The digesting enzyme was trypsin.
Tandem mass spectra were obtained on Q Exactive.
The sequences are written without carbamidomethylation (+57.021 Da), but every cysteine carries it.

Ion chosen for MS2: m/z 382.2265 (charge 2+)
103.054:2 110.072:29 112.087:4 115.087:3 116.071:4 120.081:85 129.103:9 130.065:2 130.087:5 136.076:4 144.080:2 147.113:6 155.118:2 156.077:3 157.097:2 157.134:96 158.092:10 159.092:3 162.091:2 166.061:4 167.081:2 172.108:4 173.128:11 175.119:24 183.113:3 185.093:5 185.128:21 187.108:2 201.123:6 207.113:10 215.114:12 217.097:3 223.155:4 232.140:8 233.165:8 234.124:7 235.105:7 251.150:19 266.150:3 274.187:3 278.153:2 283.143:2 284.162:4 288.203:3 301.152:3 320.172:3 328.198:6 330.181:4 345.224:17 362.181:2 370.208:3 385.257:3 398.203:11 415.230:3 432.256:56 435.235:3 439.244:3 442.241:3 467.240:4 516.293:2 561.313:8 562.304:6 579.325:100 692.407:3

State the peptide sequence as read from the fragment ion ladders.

The precursor m/z of 382.2265 at charge 2+ translates to a neutral mass of 762.438 Da.

y-ion ladder, read starting at the C-terminus, from H2O plus a proton (19.018):
y1 175.119: +156.101 = R
y2 232.140: +57.021 = G
y3 345.224: +113.084 = L/I
y4 432.256: +87.032 = S
y5 579.325: +147.069 = F
y6 692.407: +113.082 = L/I
From the final y ion to the whole peptide (MH+): 71.04 = A

The matched peptide is ALFSLGR, calculated mass 762.439 Da. Telling L from I takes more than these masses.

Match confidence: firm, 99%
Peak annotations: 175.119 is y1; 232.140 is y2; 345.224 is y3; 432.256 is y4; 579.325 is y5; 692.407 is y6; 185.128 is b2; 158.092 is y1-NH3; 215.114 is y2-NH3; 328.198 is y3-NH3; 415.230 is y4-NH3; 561.313 is y5-H2O; 157.134 is a2; 173.128 is int(SL-CO); 183.113 is int(SL-H2O); 201.123 is int(SL); 207.113 is int(FS-CO); 217.097 is int(FS-H2O); 235.105 is int(FS); 112.087 is imm R-NH3; 120.081 is imm F